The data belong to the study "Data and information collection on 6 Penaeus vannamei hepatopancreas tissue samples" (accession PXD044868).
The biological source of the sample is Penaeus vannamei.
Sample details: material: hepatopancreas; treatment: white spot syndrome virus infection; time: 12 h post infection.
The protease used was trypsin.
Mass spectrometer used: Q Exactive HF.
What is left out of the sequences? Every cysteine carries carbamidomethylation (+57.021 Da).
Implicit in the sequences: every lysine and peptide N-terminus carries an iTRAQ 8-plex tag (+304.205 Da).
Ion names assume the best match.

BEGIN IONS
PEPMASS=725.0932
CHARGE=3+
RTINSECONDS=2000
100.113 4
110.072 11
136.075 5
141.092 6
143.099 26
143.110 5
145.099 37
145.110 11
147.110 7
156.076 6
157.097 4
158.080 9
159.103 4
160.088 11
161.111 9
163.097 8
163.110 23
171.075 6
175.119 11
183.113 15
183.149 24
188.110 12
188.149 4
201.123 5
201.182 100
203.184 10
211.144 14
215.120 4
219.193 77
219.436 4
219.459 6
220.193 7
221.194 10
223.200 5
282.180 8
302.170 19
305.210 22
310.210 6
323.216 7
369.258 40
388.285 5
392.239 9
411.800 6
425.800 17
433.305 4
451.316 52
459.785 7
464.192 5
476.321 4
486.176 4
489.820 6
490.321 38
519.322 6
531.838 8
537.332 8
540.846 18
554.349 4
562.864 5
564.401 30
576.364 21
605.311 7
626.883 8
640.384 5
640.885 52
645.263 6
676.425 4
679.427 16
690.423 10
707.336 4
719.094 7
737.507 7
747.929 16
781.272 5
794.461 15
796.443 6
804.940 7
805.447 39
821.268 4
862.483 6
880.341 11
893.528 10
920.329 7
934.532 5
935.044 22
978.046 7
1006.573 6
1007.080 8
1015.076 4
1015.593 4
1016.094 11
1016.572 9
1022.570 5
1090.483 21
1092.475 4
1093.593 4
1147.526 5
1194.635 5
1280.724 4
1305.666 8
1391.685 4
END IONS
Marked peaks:
- y1 +K, 451.32
- y2 +I, 564.40
- y3 +D, 679.43
- y4 +D, 794.46
- y5 +V, 893.53
- y6 +E, 1022.57
- y7 +A, 1093.59
- y8 +T, 1194.64
- b1 +K, 737.51
- b1^2, 369.26
- b2^2 +L, 425.80
- b3^2 +E, 490.32
- b4^2 +T, 540.85
- b5^2 +A, 576.36
- b6^2 +E, 640.89
- b7^2 +V, 690.42
- b8^2 +D, 747.93
- b9^2 +D, 805.45
- y1-18, 433.31
- y9-18, 1305.67
- b4-18^2, 531.84
- b9-18^2, 796.44
- p-18^3, 719.09
- cleaved tag, 305.21
Possible peptides: {"KLETAEVDDIK": "90%"}
Modified residues: only the fixed ones
Theoretical neutral mass: 2172.2770 Da
Error: -8.8 ppm
Cleavages seen: 10 of 10
Source protein: NUCB1-like N-terminal domain-containing protein (C7M84_011157, A0A423T225)
Protein positions: 72-82
Organism: Penaeus vannamei
Precursor neutral mass: 2172.258 Da
Stretches of unproven order: none